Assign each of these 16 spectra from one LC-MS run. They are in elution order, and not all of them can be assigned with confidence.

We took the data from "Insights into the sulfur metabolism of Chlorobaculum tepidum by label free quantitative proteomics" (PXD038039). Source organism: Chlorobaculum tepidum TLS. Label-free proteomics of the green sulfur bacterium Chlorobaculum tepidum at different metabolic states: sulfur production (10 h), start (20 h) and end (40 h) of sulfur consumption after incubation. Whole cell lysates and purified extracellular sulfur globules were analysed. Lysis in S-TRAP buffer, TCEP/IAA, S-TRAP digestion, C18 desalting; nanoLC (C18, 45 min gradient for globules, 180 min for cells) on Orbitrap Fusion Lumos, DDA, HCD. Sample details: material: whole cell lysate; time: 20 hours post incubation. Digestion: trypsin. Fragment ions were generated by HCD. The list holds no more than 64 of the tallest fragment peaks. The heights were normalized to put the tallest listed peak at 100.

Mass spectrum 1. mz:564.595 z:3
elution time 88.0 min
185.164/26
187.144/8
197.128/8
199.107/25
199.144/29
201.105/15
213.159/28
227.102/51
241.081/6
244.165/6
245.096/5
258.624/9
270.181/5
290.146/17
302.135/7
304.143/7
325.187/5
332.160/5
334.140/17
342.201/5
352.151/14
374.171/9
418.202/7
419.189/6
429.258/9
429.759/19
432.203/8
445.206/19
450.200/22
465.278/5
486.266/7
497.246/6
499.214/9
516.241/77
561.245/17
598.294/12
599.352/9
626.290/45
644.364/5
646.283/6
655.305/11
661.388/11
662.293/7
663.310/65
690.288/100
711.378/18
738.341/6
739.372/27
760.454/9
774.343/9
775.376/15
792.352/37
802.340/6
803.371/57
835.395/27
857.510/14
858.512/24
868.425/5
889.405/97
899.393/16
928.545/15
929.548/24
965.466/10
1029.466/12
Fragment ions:
ion	m/z
y(2) +DR	290.15
y(3) +E	419.19
y(4) +P	516.24
y(4)^2+	258.62
y(5) +F	663.31
y(5)^2+	332.16
y(6) +E	792.35
y(7) +P	889.41
y(7)^2+	445.21
b(2) +RM[Oxidation]	304.14
b(3) +Q	432.20
b(4) +E	561.25
b(5) +E	690.29
b(6) +L	803.37
b(8) +PE	1029.47
y(4)-17	499.21
y(5)-17	646.28
y(6)-18	774.34
b(4)-64	497.25
b(5)-64	626.29
b(6)-64	739.37
b(8)-64	965.47
a(5)	662.29
a(6)	775.38
PE-28 internal	199.11
PE internal	227.10
PEF internal	374.17
Candidates, best first:
- RM[Oxidation]QEELPEFPEDR | very high, 99%
PTMs: oxidation on M2; Elemental formula: C71H110N20O26S; Share of listed intensity explained: 62%; Organism: Chlorobaculum tepidum
Likely also present: VVAPVQLTTAK (2+, m/z 563.85): b(2) 199.14, b(3) 270.18, y(6) 661.39, y(7) 760.45, y(8) 857.51, y(9) 928.55

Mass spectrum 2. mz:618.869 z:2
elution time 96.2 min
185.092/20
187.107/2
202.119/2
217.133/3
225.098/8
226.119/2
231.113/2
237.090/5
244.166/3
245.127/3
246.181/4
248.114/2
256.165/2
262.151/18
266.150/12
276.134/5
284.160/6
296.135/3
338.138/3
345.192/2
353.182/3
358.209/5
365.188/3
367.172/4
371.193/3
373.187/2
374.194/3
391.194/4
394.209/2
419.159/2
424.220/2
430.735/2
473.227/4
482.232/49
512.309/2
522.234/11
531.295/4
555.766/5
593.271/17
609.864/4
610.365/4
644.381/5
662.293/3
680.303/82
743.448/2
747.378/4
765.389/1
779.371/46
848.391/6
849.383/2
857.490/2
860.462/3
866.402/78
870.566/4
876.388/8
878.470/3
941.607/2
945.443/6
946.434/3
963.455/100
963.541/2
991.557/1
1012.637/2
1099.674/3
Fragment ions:
ion	m/z
y(2) +VK	246.18
y(8)	870.57
y(9) +A	941.61
y(10) +A	1012.64
y(11) +S	1099.67
b(2) +HS	225.10
b(3) +A	296.14
b(4) +A	367.17
b(8)	765.39
b(9) +L	878.47
b(10) +I	991.56
b(8)-18	747.38
b(8)-18^2+	374.19
b(9)-18	860.46
b(9)-18^2+	430.74
precursor-18^2+	609.86
precursor-18^2+ iso1	610.37
Candidates, best first:
- HSAAPVTTLIVK | high, 90%
PTMs: none; Elemental formula: C56H97N15O16; Share of listed intensity explained: 9%; Organism: Chlorobaculum tepidum
Likely also present: AGFPSVSAMESR (2+, m/z 619.80): y(2) 262.15, b(3) 276.13, b(4) 373.19, y(3) 391.19, y(4) 522.23, y(5) 593.27, y(6) 680.30, y(7) 779.37, b(9) 848.39, y(8) 866.40, y(9) 963.46

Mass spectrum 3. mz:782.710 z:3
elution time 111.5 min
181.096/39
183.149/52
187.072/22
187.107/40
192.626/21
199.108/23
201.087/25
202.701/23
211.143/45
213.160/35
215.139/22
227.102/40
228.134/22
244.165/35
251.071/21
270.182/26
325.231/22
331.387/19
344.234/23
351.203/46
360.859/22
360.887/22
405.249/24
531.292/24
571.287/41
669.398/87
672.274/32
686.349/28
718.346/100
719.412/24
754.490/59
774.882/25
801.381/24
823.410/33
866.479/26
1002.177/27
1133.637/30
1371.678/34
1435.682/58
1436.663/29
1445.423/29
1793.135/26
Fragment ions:
ion	m/z
y(2) +PK	244.17
y(6)	719.41
y(12)	1435.68
y(12)^2+	718.35
y(13)^2+ +L	774.88
y(14)^2+ +P	823.41
b(2) +EA	201.09
y(6)-18^2+	351.20
y(12)-64	1371.68
y(12)-64^2+	686.35
Candidates, best first:
- EATGNEVPLPETMEEIM[Oxidation]SKPK | high, 85%
PTMs: oxidation on M17; Elemental formula: C99H164N24O37S2; Share of listed intensity explained: 29%; Organism: Chlorobaculum tepidum

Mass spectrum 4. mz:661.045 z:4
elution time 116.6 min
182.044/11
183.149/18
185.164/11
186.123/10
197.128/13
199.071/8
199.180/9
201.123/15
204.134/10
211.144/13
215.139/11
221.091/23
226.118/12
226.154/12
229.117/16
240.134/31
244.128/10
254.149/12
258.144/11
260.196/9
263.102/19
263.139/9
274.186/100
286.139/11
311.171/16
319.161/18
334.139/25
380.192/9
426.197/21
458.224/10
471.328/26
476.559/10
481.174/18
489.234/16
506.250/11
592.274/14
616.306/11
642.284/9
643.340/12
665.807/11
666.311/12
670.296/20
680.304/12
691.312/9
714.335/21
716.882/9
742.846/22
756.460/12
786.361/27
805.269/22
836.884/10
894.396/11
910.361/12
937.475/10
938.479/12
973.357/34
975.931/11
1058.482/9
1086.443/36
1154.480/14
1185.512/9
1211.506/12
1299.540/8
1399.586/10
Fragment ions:
ion	m/z
y(2) +VR	274.19
y(8)^2+	506.25
y(10)^2+ +GD	592.27
y(11)^2+ +F	665.81
y(12)^2+ +P	714.34
y(12)^3+	476.56
y(13)^2+ +G	742.85
y(14)^2+ +S	786.36
y(15)^2+ +T	836.88
y(16)^2+ +D	894.40
y(17)^2+ +Y	975.93
b(2) +FD	263.10
b(3) +A	334.14
b(4) +M[Oxidation]	481.17
b(6) +PL	691.31
PLYD internal	489.23
y(11)^2+ iso1	666.31
Candidates, best first:
- FDAM[Oxidation]PLYDTSGPFGDAEREHDVR | very high, 99%
PTMs: oxidation on M4; Elemental formula: C114H165N31O40S; Share of listed intensity explained: 34%; Organism: Chlorobaculum tepidum

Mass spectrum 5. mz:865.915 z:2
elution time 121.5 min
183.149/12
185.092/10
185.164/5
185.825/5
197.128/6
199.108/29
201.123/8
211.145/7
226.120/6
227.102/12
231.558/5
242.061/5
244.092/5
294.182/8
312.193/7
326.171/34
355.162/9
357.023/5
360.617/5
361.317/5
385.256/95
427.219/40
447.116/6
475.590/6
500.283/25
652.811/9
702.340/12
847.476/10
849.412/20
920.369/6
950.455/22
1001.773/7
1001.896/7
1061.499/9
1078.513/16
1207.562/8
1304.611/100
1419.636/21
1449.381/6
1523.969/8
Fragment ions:
ion	m/z
y(3) +PLR	385.26
y(4) +D	500.28
y(6) +SD	702.34
y(7) +F	849.41
y(8) +T	950.46
y(9) +Q	1078.51
y(10) +E	1207.56
y(11) +P	1304.61
y(11)^2+	652.81
y(12) +D	1419.64
b(2) +TP	199.11
b(3) +L	312.19
b(4) +D	427.22
y(9)-17	1061.50
b(3)-18	294.18
PL-28 internal	183.15
PL internal	211.15
PE internal	227.10
PLD internal	326.17
PEQ internal	355.16
Candidates, best first:
- TPLDPEQTFSDDPLR | very high, 99%
PTMs: none; Elemental formula: C75H115N19O28; Share of listed intensity explained: 80%; Organism: Chlorobaculum tepidum

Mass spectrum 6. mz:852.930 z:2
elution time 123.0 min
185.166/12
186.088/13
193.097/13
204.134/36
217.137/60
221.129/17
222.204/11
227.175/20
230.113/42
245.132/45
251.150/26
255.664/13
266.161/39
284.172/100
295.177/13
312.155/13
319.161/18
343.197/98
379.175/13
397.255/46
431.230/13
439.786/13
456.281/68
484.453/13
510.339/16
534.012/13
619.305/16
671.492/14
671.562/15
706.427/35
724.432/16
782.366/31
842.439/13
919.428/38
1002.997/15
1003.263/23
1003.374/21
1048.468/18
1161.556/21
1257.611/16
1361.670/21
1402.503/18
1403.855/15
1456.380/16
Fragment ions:
ion	m/z
y(2) +GK	204.13
y(3) +D	319.16
y(6) +QTA	619.31
y(7) +Y	782.37
y(8) +H	919.43
y(9) +E	1048.47
y(10) +L	1161.56
y(12) +SL	1361.67
b(2) +LM	245.13
b(4) +VS	431.23
y(11)-17	1257.61
a(2)	217.14
Candidates, best first:
- LMVSLLEHYQTADGK | high, 90%
PTMs: none; Elemental formula: C75H121N19O24S; Share of listed intensity explained: 29%; Organism: Chlorobaculum tepidum

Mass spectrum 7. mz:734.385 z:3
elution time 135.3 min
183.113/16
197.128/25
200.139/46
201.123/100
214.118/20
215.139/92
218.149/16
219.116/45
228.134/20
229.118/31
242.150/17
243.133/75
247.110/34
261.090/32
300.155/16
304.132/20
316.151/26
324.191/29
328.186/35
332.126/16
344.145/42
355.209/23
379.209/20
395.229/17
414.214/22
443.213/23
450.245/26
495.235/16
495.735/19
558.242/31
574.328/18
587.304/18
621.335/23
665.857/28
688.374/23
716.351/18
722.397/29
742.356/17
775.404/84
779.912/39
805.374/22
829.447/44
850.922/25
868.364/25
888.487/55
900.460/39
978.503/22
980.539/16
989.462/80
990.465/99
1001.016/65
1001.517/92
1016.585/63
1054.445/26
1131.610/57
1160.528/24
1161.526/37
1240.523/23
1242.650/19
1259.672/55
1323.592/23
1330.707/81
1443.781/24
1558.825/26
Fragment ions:
ion	m/z
y(5)	574.33
y(6) +N	688.37
y(7) +S	775.40
y(8) +L	888.49
y(9) +K	1016.59
y(10) +D	1131.61
y(11) +Q	1259.67
y(12) +A	1330.71
y(12)^2+	665.86
y(13) +L	1443.78
y(13)^2+	722.40
y(14) +D	1558.83
y(14)^2+	779.91
y(15)^2+ +V	829.45
y(18)^2+ +DDL	1001.02
b(2) +TV	201.12
b(3) +D	316.15
y(11)-17	1242.65
y(11)-18^2+	621.34
b(2)-18	183.11
DLA internal	300.16
DLV internal	328.19
DDL internal	344.15
VDDL internal	443.21
y(18)^2+ iso1	1001.52
Candidates, best first:
- TVDDLVDLAQDKLSNGQLTR | very high, 99%
PTMs: none; Elemental formula: C92H157N27O35; Share of listed intensity explained: 47%; Organism: Chlorobaculum tepidum
Likely also present: ELVAAMEMYGNPSSMHAFGR (3+, m/z 733.33): b(2) 243.13, y(3) 379.21, y(4) 450.25, y(5) 587.30, y(7) 805.37, y(9) 989.46, y(11) 1160.53, y(12) 1323.59

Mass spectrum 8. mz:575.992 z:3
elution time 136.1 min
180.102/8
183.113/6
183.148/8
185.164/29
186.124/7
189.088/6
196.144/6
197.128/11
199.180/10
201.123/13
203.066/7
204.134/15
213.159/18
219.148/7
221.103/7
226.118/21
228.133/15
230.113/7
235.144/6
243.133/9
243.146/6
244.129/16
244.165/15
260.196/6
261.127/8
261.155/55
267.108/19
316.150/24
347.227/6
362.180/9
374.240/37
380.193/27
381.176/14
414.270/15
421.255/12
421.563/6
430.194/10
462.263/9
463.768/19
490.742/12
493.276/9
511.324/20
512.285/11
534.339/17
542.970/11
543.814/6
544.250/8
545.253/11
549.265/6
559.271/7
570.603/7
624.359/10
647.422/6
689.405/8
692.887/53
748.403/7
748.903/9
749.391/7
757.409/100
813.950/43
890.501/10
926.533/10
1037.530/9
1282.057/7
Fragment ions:
ion	m/z
y(3) +VFR	421.26
y(4) +I	534.34
y(5) +I	647.42
y(10)^2+	624.36
y(11)^2+ +H	692.89
y(11)^3+	462.26
y(12)^2+ +E	757.41
y(13)^2+ +L	813.95
y(13)^3+	542.97
b(2) +VL	213.16
y(12)-18^2+	748.40
a(2)	185.16
LEH-18 internal	362.18
LEH internal	380.19
y(12)-18^2+ iso1	748.90
Candidates, best first:
- VLEHVRDETIIVFR | very high, 99%
PTMs: none; Elemental formula: C78H128N22O22; Share of listed intensity explained: 39%; Organism: Chlorobaculum tepidum

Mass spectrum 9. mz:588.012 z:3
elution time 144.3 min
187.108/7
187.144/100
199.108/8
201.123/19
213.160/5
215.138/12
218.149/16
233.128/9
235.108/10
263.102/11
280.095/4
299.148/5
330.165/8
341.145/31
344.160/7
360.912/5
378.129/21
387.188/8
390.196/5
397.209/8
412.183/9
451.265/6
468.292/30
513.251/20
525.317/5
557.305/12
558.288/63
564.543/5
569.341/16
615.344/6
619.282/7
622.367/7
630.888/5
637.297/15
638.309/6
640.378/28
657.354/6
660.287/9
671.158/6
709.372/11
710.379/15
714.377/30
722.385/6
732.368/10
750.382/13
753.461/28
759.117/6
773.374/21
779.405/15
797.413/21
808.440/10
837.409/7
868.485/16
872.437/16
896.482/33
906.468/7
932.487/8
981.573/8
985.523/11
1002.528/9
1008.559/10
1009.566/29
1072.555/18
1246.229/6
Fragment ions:
ion	m/z
y(4)	468.29
y(5) +T	569.34
y(6) +A	640.38
y(7) +L	753.46
b(6)	710.38
b(7) +S	797.41
b(8) +V	896.48
b(9) +I	1009.57
y(4)-17	451.27
y(6)-18	622.37
b(7)-18	779.41
a(8)	868.49
a(9)	981.57
Candidates, best first:
- RPELVDSVILATPPVR | high, 90%
PTMs: none; Elemental formula: C79H136N22O23; Share of listed intensity explained: 27%; Organism: Chlorobaculum tepidum
Likely also present: TLDFDVSLVIM[Oxidation]GSHGR (3+, m/z 588.30): b(2) 215.14, b(3) 330.17, y(5) 513.25, y(6) 660.29, y(7) 773.37, y(8) 872.44, y(9) 985.52, y(10) 1072.56

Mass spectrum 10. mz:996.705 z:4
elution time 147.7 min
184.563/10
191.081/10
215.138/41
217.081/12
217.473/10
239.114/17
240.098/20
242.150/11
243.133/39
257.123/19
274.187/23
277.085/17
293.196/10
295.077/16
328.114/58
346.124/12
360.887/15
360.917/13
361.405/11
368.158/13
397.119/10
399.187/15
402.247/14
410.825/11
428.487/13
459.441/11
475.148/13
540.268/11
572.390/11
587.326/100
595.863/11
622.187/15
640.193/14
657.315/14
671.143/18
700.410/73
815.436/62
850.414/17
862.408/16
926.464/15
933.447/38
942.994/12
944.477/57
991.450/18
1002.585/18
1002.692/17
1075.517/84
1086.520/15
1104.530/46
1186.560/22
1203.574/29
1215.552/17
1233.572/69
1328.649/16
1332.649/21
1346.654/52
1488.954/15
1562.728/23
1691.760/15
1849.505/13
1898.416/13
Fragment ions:
ion	m/z
y(2) +VR	274.19
y(3) +Q	402.25
y(5) +GQ	587.33
y(6) +L	700.41
y(7) +D	815.44
y(8) +E	944.48
y(9) +M	1075.52
y(10) +Q	1203.57
b(2) +EL	243.13
b(9)	1104.53
b(10) +E	1233.57
b(11) +I	1346.65
b(13) +SE	1562.73
b(14) +E	1691.76
y(8)-18	926.46
y(10)-17	1186.56
y(11)-18^2+	657.32
b(9)-18	1086.52
b(10)-18	1215.55
b(11)-18	1328.65
a(2)	215.14
SE internal	217.08
LQ internal	242.15
QQ internal	257.12
EM[Oxidation] internal	277.09
M[Oxidation]M[Oxidation] internal	295.08
PDD internal	328.11
SEE internal	346.12
M[Oxidation]PDD internal	475.15
PDDVL internal	540.27
Candidates, best first:
- ELIAENRYDEISEEM[Oxidation]M[Oxidation]PDDVLQQQMEDLGQQVR | high, 90%
PTMs: oxidation on M15 and oxidation on M16; Elemental formula: C164H263N45O64S3; Share of listed intensity explained: 69%; Organism: Chlorobaculum tepidum

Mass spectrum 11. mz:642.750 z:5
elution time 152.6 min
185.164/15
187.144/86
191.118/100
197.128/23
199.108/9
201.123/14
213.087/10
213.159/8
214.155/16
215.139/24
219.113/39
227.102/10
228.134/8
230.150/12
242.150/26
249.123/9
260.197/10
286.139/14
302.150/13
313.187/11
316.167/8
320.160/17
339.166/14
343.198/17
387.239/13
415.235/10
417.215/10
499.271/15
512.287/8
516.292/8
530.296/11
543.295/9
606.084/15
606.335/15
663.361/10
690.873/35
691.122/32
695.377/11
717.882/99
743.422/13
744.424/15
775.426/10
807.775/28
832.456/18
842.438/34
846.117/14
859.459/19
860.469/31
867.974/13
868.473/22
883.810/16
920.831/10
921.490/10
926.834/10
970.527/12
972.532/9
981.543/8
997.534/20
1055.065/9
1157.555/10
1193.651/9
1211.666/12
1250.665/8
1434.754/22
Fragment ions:
ion	m/z
y(2) +LK	260.20
y(7)	860.47
y(8) +H	997.53
y(8)^2+	499.27
y(10) +PV	1193.65
y(11) +G	1250.67
y(13) +PS	1434.75
y(13)^2+	717.88
y(15)^2+ +TK	832.46
y(16)^2+ +A	867.97
y(18)^2+ +NL	981.54
y(19)^2+ +F	1055.07
y(21)^3+ +SK	775.43
y(22)^3+ +P	807.78
y(23)^3+ +D	846.12
y(24)^3+ +I	883.81
b(2) +AF	219.11
b(3) +T	320.16
y(16)-17^2+	859.46
y(18)-18^2+	972.53
b(3)-18	302.15
b(4)-18	415.24
b(5)-18	543.30
a(2)	191.12
TI-28 internal	187.14
PV internal	197.13
DP internal	213.09
IQ-28 internal	214.16
TI internal	215.14
NL internal	228.13
TK internal	230.15
IQ internal	242.15
FT internal	249.12
PSK internal	313.19
PSGP internal	339.17
TIQ internal	343.20
y(16)^2+ iso1	868.47
Candidates, best first:
- AFTIQIDPSKFNLATKPSGPVHEQLETLK | very high, 99%
PTMs: none; Elemental formula: C146H233N37O44; Share of listed intensity explained: 69%; Organism: Chlorobaculum tepidum

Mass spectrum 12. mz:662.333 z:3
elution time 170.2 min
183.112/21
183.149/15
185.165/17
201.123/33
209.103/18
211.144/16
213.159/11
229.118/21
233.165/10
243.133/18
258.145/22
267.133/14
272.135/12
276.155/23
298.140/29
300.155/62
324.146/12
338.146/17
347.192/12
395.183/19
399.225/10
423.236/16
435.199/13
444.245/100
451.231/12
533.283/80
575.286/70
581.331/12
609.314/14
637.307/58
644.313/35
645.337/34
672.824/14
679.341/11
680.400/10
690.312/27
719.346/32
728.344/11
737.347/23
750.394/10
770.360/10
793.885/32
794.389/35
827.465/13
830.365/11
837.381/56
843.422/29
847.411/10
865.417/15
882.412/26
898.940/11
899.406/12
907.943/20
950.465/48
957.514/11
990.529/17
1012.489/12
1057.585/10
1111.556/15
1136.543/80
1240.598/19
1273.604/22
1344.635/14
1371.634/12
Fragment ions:
ion	m/z
y(2) +EK	276.16
y(3) +A	347.19
y(4) +P	444.25
y(5) +M	575.29
y(6) +D	690.31
y(7) +F	837.38
y(8) +L	950.47
y(9) +W	1136.54
y(10) +H	1273.60
y(10)^2+	637.31
y(11) +A	1344.64
y(11)^2+	672.82
y(12)^2+ +E	737.35
y(13)^2+ +I	793.89
y(14)^2+ +V	843.42
y(15)^2+ +E	907.94
b(3) +GLE	300.16
b(4) +V	399.23
y(2)-18	258.15
y(12)-18^2+	728.34
y(15)-18^2+	898.94
VI-28 internal	185.17
EV-28 internal	201.12
AH internal	209.10
VI internal	213.16
EV internal	229.12
LE internal	243.13
PAE internal	298.14
HW internal	324.15
EAH internal	338.15
AHW internal	395.18
IEAH internal	451.23
y(13)^2+ iso1	794.39
Candidates, best first:
- GLEVIEAHWLFDMPAEK | very high, 99%
PTMs: none; Elemental formula: C92H137N21O26S; Share of listed intensity explained: 64%; Organism: Chlorobaculum tepidum

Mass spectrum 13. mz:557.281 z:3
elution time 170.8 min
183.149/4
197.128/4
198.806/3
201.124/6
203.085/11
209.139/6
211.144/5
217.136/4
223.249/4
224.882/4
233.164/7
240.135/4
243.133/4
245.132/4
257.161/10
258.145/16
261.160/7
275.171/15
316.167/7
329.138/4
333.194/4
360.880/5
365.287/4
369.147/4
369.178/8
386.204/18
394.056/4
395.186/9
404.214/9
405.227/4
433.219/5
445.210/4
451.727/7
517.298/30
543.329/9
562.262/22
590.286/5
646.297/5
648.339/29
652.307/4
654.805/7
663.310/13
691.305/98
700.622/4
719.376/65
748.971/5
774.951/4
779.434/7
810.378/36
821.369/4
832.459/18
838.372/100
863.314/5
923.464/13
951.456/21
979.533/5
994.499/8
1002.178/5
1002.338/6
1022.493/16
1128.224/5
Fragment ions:
ion	m/z
y(2) +QK	275.17
y(3) +E	404.21
y(4) +L	517.30
y(5) +M	648.34
y(6) +A	719.38
y(7) +L	832.46
y(8) +F	979.53
b(3) +RFE	433.22
b(4) +E	562.26
b(5) +E	691.31
b(6) +F	838.37
b(7) +L	951.46
b(8) +A	1022.49
y(2)-18	257.16
y(2)-17	258.15
y(3)-18	386.20
a(3)	405.23
a(5)	663.31
a(6)	810.38
a(7)	923.46
a(8)	994.50
AM internal	203.09
ML-28 internal	217.14
FL-28 internal	233.16
LE internal	243.13
ML internal	245.13
FL internal	261.16
LAM internal	316.17
AMLE internal	445.21
Candidates, best first:
- RFEEEFLAMLEQK | very high, 99%
PTMs: none; Elemental formula: C75H116N18O23S; Share of listed intensity explained: 78%; Organism: Chlorobaculum tepidum

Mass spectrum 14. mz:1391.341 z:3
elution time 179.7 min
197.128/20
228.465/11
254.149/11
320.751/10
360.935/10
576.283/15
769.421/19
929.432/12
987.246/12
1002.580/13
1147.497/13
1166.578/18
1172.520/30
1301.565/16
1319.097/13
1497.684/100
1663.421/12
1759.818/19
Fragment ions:
ion	m/z
y(8)	929.43
y(11) +GGE	1172.52
y(12) +E	1301.57
y(14) +PV	1497.68
y(16) +YV	1759.82
b(10)	1166.58
PV internal	197.13
PVG internal	254.15
Candidates, best first:
- YKEVDLTVSMPVGPVTFAVTDYYVPVEGGETNTFDFGK | low, 60%

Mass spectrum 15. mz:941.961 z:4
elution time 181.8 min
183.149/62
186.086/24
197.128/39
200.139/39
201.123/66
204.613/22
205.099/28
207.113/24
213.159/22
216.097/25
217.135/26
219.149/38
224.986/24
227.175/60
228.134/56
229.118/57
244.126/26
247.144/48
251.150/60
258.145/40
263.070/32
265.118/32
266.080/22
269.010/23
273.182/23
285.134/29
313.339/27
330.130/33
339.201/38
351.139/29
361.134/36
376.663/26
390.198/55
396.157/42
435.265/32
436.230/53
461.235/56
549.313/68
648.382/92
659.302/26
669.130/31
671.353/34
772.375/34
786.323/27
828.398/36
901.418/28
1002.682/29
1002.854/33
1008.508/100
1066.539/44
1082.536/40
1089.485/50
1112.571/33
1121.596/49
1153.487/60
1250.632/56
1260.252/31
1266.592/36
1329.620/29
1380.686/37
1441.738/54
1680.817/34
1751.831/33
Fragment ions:
ion	m/z
y(3) +NEK	390.20
y(4) +A	461.24
y(10)	1153.49
y(15)	1751.83
b(2) +IH	251.15
b(4) +NA	436.23
b(5) +I	549.31
b(6) +V	648.38
b(10)	1008.51
b(11) +L	1121.60
b(12) +E	1250.63
y(2)-18	258.15
y(10)-64	1089.49
TSGD internal	361.13
Candidates, best first:
- IHNAIVTSGDLEYEGSITIDKELLDM[Oxidation]ADMIANEK | low, 55%
- IHNAIVTSGDLEYEGSITIDKELLDMADM[Oxidation]IANEK | very low, 35%
Positional isomers that this scan does not fully resolve.
Organism: Chlorobaculum tepidum

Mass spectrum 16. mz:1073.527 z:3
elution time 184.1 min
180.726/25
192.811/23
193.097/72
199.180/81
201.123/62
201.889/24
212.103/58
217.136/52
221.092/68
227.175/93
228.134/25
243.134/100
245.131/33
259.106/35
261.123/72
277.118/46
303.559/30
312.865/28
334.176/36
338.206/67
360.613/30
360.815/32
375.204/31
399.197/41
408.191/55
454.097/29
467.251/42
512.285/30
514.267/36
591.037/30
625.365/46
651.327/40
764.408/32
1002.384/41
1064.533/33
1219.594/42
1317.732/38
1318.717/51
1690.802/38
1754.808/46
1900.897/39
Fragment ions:
ion	m/z
y(4)	514.27
y(5) +H	651.33
y(6) +I	764.41
y(16)	1754.81
b(3) +[Gln->pyro-Glu]-QIL	338.21
b(4) +E	467.25
y(16)-64	1690.80
Candidates, best first:
- [Gln->pyro-Glu]-QILEFEGGLGPNLIVDDGGDATLM[Oxidation]IHFGYK | low, 60%
Likely also present: GYLSPYFVTNSETM[Oxidation]EAELDEALILIHDK (3+, m/z 1072.19): b(2) 221.09, b(3) 334.18, y(3) 399.20, y(4) 512.29, y(5) 625.37